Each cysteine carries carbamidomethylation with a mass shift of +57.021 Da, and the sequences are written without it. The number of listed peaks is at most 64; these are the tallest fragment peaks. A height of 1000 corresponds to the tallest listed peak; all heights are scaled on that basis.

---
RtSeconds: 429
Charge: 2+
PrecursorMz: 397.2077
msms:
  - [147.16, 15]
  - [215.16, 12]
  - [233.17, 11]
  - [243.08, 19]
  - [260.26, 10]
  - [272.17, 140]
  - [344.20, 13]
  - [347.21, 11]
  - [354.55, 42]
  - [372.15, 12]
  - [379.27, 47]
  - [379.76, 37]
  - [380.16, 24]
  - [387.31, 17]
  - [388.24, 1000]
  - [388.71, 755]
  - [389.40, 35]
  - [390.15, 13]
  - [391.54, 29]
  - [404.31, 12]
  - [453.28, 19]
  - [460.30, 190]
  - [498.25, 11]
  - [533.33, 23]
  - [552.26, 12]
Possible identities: {"M(ox)LSGEIK": 0.70}
Fragment assignments:
m/z 388.24: prec-H2O++
m/z 533.33: y5

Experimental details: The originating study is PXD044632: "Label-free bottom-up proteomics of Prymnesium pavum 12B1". Sample origin: Prymnesium parvum. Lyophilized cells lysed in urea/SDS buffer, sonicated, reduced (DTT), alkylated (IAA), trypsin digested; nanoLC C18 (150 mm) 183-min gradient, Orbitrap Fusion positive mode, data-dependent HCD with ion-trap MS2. Sample conditions: strain: 12B1; material: lyophilized cell pellet; extract: tryptic peptides (urea/SDS lysate). For digestion, trypsin was used. MS/MS on Orbitrap Fusion, fragmentation by CID. Fragment tolerance: 0.5 m/z.